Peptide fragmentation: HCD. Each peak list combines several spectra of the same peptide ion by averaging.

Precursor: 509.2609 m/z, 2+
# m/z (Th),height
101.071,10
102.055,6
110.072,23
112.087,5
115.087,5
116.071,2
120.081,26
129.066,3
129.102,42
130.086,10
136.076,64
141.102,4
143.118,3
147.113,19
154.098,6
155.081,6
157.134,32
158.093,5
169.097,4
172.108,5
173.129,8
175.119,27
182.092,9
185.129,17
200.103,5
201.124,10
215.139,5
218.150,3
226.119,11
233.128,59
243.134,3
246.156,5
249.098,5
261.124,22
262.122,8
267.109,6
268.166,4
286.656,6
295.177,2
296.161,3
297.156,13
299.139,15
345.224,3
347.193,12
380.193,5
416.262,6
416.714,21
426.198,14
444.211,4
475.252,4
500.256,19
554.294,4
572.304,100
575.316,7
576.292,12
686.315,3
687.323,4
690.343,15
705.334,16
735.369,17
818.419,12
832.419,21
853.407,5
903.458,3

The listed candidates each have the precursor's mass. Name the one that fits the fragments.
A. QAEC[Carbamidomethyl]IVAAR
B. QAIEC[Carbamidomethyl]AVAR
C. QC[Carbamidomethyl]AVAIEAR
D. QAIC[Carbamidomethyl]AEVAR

(B)

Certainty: high, 99%
Fragment assignments: 175.119 y1; 246.156 y2; 345.224 y3; 416.262 y4; 576.292 y5; 705.334 y6; 818.419 y7; 200.103 b2; 158.093 y1-NH3; 687.323 y6-H2O; 182.092 b2-H2O; 295.177 b3-H2O; 296.161 b3-NH3; 101.071 a1; 172.108 a2; 500.256 prec-H2O 2+; 102.055 imm E; 112.087 imm R-NH3